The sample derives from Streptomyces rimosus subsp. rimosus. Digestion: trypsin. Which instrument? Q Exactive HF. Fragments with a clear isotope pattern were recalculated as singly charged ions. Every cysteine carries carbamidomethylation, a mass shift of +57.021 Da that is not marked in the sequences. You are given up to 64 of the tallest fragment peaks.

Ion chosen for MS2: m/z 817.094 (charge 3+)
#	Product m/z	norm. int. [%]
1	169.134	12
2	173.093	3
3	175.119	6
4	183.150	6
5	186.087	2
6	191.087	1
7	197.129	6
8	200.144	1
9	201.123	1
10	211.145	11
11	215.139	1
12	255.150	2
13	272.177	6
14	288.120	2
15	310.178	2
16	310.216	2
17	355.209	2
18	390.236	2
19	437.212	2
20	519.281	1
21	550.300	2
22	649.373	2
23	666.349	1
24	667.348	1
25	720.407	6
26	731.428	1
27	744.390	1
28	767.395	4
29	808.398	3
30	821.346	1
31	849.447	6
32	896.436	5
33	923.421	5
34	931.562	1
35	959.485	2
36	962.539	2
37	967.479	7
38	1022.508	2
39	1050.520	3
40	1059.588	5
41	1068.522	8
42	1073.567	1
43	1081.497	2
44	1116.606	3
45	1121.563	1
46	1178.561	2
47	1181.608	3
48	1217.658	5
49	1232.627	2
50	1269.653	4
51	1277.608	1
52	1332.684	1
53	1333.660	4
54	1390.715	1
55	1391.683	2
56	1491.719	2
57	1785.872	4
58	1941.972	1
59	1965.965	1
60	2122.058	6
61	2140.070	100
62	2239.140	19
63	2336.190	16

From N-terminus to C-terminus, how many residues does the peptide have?
A total of 23 residues.

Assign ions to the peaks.
m/z 169.134: internal PV-CO
m/z 175.119: y1
m/z 183.150: a2
m/z 197.129: internal PV
m/z 211.145: b2
m/z 310.216: b3
m/z 355.209: internal PTR
m/z 437.212: y3
m/z 550.300: y4
m/z 649.373: y5
m/z 667.348: b13++
m/z 720.407: y6
m/z 744.390: b15++
m/z 849.447: y7
m/z 962.539: y8
m/z 1059.588: y9
m/z 1116.606: y10
m/z 1217.658: y11
m/z 1232.627: b12
m/z 1332.684: y12
m/z 1390.715: b14
m/z 1785.872: y17
m/z 1941.972: y18
m/z 2122.058: y20-H2O
m/z 2140.070: y20
m/z 2239.140: y21
m/z 2336.190: y22

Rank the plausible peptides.
IPVPTRPPSGDDTGPLEAVLFDR - 0.99

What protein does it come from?
D,D-heptose 1,7-bisphosphate phosphatase (gmhB, A0ABY3YW08), residues 43 to 65.

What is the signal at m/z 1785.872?
m/z 1785.872 = y17; the last 17 residues (PPSGDDTGPLEAVLFDR), charge 1+.

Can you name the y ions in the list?
y1, y3, y4, y5, y6, y7, y8, y9, y10, y11, y12, y17, y18, y20, y21 and y22.

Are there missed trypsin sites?
The peptide contains none.